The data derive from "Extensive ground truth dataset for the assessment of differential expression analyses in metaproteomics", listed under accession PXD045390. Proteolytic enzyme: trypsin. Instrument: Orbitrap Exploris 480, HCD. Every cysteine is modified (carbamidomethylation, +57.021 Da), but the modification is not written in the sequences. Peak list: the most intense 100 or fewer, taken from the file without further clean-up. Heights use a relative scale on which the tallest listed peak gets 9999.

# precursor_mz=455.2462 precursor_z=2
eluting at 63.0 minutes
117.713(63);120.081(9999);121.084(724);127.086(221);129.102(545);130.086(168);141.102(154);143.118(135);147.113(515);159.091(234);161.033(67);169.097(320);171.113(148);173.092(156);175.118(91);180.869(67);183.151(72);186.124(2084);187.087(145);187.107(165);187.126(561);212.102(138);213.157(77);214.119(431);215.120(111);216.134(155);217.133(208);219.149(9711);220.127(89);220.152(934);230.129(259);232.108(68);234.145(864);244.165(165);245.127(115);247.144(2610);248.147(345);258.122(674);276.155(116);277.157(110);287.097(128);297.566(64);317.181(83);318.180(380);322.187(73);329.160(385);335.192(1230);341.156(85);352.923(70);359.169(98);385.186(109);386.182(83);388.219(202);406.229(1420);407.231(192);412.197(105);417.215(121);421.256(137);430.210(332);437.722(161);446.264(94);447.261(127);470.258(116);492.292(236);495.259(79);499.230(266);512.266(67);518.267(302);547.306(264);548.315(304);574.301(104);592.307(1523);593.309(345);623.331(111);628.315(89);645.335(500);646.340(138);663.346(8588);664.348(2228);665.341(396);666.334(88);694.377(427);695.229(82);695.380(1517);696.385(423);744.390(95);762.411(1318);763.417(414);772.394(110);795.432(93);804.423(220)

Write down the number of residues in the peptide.
It contains 8 residues.

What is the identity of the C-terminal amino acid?
That is lysine (K).

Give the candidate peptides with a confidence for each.
FVAWATSK (confident)

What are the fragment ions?
120.081: imm. F; 121.084: imm. F isotope; 129.102: y1-H2O; 130.086: y1-NH3; 143.118: int. VA-CO; 147.113: y1; 159.091: imm. W; 171.113: int. VA; 173.092: int. AT; 216.134: y2-H2O; 219.149: a2; 220.152: a2 isotope; 230.129: int. AW-CO; 234.145: y2; 247.144: b2; 248.147: b2 isotope; 258.122: int. AW; 317.181: y3-H2O; 318.180: b3; 329.160: int. AWA; 335.192: y3; 359.169: int. WAT; 388.219: y4-H2O; 406.229: y4; 407.231: y4 isotope; 430.210: int. AWAT; 574.301: y5-H2O; 592.307: y5; 593.309: y5 isotope; 645.335: y6-H2O; 646.340: y6-H2O isotope; 663.346: y6; 664.348: y6 isotope; 762.411: y7; 763.417: y7 isotope